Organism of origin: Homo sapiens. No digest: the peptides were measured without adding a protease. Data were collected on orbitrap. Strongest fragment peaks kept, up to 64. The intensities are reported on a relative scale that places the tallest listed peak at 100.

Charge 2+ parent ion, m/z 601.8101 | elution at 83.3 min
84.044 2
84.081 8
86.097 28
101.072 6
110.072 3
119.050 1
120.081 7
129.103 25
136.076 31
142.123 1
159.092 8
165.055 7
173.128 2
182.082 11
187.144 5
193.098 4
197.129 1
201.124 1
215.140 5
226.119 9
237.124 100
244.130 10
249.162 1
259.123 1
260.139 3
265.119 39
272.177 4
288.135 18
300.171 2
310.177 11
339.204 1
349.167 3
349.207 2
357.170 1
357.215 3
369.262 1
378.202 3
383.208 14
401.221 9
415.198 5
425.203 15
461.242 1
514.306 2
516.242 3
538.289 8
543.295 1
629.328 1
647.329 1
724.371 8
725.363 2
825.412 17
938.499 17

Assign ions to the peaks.
m/z 182.082: y1
m/z 310.177: y2
m/z 425.203: y3
m/z 538.289: y4
m/z 724.371: y5
m/z 825.412: y6
m/z 938.499: y7
m/z 265.119: b2
m/z 378.202: b3
m/z 461.242: b4-H2O
m/z 647.329: b5-H2O
m/z 237.124: a2
m/z 187.144: internal IT-CO
m/z 197.129: internal IT-H2O
m/z 215.140: internal IT
m/z 244.130: internal DK
m/z 260.139: internal TW-CO
m/z 272.177: internal WI-CO
m/z 288.135: internal TW
m/z 300.171: internal WI
m/z 357.215: internal IDK
m/z 383.208: internal ITW-H2O
m/z 401.221: internal ITW
m/z 415.198: internal WID
m/z 514.306: internal ITWI
m/z 516.242: internal TWID
m/z 543.295: internal WIDK
m/z 84.081: imm. K-NH3
m/z 86.097: imm. L/I
m/z 136.076: imm. Y
m/z 159.092: imm. W

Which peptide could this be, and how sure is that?
TYITWIDKY
Estimated probability: 99%

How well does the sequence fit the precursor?
m/z (calc) = 601.8082; error = +3.1 ppm.

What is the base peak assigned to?
The signal at m/z 237.124 corresponds to a2, namely the first 2 residues (TY), charge 1+, minus CO.